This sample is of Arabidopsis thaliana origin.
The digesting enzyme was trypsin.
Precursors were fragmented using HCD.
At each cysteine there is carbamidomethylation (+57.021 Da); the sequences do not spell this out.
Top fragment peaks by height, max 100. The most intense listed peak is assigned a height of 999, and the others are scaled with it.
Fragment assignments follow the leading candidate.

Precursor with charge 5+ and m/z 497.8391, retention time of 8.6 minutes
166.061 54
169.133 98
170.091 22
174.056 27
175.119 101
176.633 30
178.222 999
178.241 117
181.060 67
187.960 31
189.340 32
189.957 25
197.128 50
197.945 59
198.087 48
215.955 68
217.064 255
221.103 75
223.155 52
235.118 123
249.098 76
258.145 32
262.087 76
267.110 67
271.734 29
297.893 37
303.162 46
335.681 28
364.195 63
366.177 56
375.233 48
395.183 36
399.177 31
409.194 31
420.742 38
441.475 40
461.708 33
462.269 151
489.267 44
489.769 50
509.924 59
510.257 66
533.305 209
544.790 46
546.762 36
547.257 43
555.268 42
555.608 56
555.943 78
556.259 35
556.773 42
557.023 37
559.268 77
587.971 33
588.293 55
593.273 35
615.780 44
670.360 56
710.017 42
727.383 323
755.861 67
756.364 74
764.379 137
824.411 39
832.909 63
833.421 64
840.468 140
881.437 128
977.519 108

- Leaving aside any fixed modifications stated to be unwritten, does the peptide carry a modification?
  Yes, the following: oxidation on M1.

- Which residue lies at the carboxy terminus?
  R = arginine.

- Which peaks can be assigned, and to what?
  175.12 -> y1 +R; 375.23 -> y3 +TV; 462.27 -> y4 +S; 533.31 -> y5 +A; 670.36 -> y6 +H; 335.68 -> y6^2; 727.38 -> y7 +G; 364.20 -> y7^2; 840.47 -> y8 +I; 420.74 -> y8^2; 977.52 -> y9 +H; 489.27 -> y9^2; 764.38 -> y15^2; 509.92 -> y15^3; 832.91 -> y16^2 +H; 555.61 -> y16^3; 881.44 -> y17^2 +P; 262.09 -> b2 +M(+15.99)N; 544.79 -> y10-NH3^2; 755.86 -> y15-NH3^2; 198.09 -> b2-CH4SO; 366.18 -> internal-VEH; 489.77 -> y9^2 isotope; 510.26 -> y15^3 isotope; 555.94 -> y16^3 isotope; 756.36 -> y15-NH3^2 isotope

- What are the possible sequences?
  M(+15.99)NPVEHPHGGGNHQHIGHASTVR
Estimated probability: 99%

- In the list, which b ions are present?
  b2.

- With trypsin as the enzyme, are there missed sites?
  There are none.

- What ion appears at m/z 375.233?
  Assignment for m/z 375.233: y3, i.e. the last 3 residues (TVR), charge 1+.

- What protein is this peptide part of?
  Large ribosomal subunit protein uL2z (RPL8A, P46286), residues 204 to 226; the same sequence is also encoded elsewhere (other genes: 3).